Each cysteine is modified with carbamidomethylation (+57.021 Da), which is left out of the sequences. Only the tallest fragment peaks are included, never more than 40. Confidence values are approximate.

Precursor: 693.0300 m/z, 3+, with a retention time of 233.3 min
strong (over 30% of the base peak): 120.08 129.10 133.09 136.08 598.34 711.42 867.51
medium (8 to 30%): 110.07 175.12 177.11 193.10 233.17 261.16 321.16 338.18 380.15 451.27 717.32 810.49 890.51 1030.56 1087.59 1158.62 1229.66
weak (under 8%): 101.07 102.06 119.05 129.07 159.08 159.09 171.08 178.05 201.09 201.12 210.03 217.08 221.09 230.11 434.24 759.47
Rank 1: GATSAEAFLAAGYGVLFLYR
Estimated probability: 99%
Modifications: none
Formula: C98H145N23O27
Intensity explained: 74%
Bond coverage: 12 of 19
Protein match: Phosphopantothenate--cysteine ligase (PPCS, Q9HAB8)
Position in protein: 66-85
Protein's organism: Homo sapiens
Order taken from the database: G1-A2, S4-L9, G12-Y13
Peak labels:
136.08	Y immonium
867.51	y7+
120.08	F immonium
711.42	y5+
598.34	y4+
175.12	y1+
1087.59	y9+
338.18	y2+
810.49	y6+
451.27	y3+
233.17	FL-CO internal
1158.62	y10+
321.16	y2-NH3+
717.32	b8-H2O+
261.16	FL internal
1229.66	y11+
193.10	GY-CO internal
101.07	a2+
129.07	b2+
221.09	GY internal
230.11	b3+
102.06	E immonium
159.08	SA internal
201.09	AE internal
434.24	y3-NH3+

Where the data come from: The sample under study is from Homo sapiens. Conditions of this sample: material: peripheral blood mononuclear cells; treatment: untreated control; extract: cytoplasmic proteins; method: LC-MS/MS, Q Exactive. enzyme=trypsin. Fragmentation was carried out by HCD.